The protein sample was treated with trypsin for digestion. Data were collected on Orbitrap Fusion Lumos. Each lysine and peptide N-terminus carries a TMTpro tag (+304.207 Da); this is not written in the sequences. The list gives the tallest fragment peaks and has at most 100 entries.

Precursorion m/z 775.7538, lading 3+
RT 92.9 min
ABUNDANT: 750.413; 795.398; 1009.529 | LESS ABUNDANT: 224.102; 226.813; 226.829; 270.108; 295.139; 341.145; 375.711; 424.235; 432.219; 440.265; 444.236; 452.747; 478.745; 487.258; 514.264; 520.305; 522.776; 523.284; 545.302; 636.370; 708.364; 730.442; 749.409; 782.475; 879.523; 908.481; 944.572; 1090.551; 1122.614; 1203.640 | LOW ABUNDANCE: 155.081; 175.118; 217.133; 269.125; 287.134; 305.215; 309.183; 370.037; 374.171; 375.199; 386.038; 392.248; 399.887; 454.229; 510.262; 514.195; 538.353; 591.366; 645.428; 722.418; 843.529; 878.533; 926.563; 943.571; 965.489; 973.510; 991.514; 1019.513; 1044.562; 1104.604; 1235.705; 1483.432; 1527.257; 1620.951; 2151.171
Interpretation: SMLNPGS(+27.99)ALLTLSYLGAER
Certainty: high, 90%
Modified residues: formylation on S7; Chemical formula: C96[13C]7H170N24[15N]2O32S; Theoretical neutral mass: 2324.2371 Da; Precursor error: +1.1 ppm; Explained intensity: 59%; Cleavages seen: 15 of 18
Ion assignments:
- y1, 175.118
- y3, 375.199
- y4, 432.219
- y5, 545.302
- y6, 708.364
- y7, 795.398
- y8, 908.481
- y9, 1009.529
- y10, 1122.614
- y11, 1235.705
- b1, 392.248
- b2, 523.284
- b3, 636.370
- b4, 750.413
- b7, 1019.513
- b8, 1090.551
- b9, 1203.640
- y2-17, 287.134
- y9-18, 991.514
- y10-18, 1104.604
- a4, 722.418
- internal PG, 155.081
- internal NPG, 269.125
- internal PGS(+27.99), 270.108
- internal PGS(+27.99)A, 341.145
- internal PGS(+27.99)AL, 454.229
- tag ion, 305.215